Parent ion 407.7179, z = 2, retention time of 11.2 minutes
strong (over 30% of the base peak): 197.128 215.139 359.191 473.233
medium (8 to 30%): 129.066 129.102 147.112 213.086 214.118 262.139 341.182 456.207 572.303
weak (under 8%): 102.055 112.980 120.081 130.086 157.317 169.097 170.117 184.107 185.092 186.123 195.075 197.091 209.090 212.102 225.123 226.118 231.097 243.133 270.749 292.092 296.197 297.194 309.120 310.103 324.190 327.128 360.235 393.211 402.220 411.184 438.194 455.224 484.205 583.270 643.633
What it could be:
1. EIVNPDK - 99%
Modifications: none
Monoisotopic mass: 813.4232 Da
Error: -2.4 ppm
Backbone bonds with an ion: 5 of 6
Peaks accounted for: 147.112 = y1, 262.139 = y2, 359.191 = y3, 473.233 = y4, 572.303 = y5, 243.133 = b2, 129.102 = y1-H2O, 130.086 = y1-NH3, 341.182 = y3-H2O, 455.224 = y4-H2O, 456.207 = y4-NH3, 225.123 = b2-H2O, 324.190 = b3-H2O, 102.055 = a1, 215.139 = a2, 184.107 = NP-CO internal, 185.092 = PD-CO internal, 186.123 = VN-CO internal, 212.102 = NP internal, 213.086 = PD internal, 214.118 = VN internal, 327.128 = NPD internal

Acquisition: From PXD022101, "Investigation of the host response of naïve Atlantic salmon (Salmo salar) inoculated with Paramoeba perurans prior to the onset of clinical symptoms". Organism: Salmo salar. Recorded for this sample: material: blood serum. Peptides were produced with trypsin as the protease. Fragmentation: HCD; instrument: Q Exactive.